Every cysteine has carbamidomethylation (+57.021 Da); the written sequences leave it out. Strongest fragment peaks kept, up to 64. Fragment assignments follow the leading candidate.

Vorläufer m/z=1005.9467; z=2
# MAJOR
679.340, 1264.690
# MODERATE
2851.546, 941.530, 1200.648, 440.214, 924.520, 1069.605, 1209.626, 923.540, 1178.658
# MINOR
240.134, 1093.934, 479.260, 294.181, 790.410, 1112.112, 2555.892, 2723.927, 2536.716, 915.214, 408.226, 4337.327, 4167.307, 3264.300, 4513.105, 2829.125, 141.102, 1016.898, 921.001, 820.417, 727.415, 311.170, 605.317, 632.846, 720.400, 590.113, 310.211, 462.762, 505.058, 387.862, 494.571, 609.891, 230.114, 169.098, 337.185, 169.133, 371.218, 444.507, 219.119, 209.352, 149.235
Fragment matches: 240.134 b2 +[Gln->pyro-Glu]-QK, 337.185 b3 +P
Proposed sequence: [Gln->pyro-Glu]-QKPDSDNAHLGCICMGPK (weak, 60%); or another sequence or form (weak, 40%)
Neutral mass: 2009.879 Da

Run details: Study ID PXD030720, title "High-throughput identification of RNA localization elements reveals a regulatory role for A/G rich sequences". Source species: Mus musculus. Sample conditions: material: RNA pull-down eluate from differentiated neuronal cell lysate; extract: desthiobiotinylated RNA affinity purification. Peptides were produced with trypsin as the protease. Measurements were performed with Q Exactive HF as the instrument. Where isotope peaks gave a fragment's charge, it was converted to its singly charged m/z.